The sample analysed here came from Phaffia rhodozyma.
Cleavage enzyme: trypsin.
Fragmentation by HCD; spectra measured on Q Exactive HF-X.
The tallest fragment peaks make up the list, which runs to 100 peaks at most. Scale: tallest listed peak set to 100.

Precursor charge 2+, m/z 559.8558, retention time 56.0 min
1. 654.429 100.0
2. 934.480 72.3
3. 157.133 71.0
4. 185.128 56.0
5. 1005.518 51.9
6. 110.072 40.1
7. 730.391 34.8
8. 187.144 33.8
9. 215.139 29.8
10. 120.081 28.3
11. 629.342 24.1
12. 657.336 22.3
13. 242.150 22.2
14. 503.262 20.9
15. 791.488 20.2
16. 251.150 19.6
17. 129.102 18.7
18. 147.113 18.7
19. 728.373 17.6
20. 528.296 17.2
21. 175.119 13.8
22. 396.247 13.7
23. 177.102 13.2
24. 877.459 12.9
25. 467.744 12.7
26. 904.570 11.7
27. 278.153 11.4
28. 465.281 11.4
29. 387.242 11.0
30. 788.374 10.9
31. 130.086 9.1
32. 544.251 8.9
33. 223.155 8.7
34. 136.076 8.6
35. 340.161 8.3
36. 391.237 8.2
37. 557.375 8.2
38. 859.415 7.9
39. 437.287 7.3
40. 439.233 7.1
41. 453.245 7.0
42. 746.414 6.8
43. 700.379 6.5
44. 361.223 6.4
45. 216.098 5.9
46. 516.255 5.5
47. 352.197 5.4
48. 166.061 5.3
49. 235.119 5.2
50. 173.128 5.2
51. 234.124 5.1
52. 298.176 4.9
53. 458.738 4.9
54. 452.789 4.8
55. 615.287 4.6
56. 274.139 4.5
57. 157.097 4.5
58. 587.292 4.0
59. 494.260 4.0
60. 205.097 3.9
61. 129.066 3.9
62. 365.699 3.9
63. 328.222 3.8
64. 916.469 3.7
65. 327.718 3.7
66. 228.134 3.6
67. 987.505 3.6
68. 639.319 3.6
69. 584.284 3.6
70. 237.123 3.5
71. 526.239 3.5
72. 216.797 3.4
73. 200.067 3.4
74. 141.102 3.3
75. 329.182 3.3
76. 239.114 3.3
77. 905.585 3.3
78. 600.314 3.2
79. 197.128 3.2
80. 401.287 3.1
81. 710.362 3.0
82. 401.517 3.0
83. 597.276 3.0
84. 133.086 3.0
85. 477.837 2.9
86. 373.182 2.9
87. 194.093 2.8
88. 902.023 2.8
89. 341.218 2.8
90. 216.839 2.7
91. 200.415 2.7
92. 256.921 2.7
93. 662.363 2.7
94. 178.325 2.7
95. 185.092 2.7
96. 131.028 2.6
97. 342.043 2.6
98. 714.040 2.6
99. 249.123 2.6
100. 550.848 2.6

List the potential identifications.
TIIHPGVILR
ID confidence: very high

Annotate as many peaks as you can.
H immonium at 110.072, y1 at 175.119, a2 at 187.144, b2-H2O at 197.128, b2 at 215.139, y6^2 at 327.718, b3 at 328.222, y7^2 at 396.247, y3 at 401.287, a4 at 437.287, y8^2 at 452.789, b4 at 465.281, p-H2O^2 at 550.848, y5 at 557.375, y6 at 654.429, y7 at 791.488, y8 at 904.570
Probable co-eluting peptide: IAGFTTHLMK, charge 2, m/z 559.81; its peaks: y1 at 147.113, b2 at 185.128, b3 at 242.150, y2 at 278.153, y3 at 391.237, y4 at 528.296, y5 at 629.342, b7 at 728.373, y6 at 730.391, y7 at 877.459, y8 at 934.480, y9 at 1005.518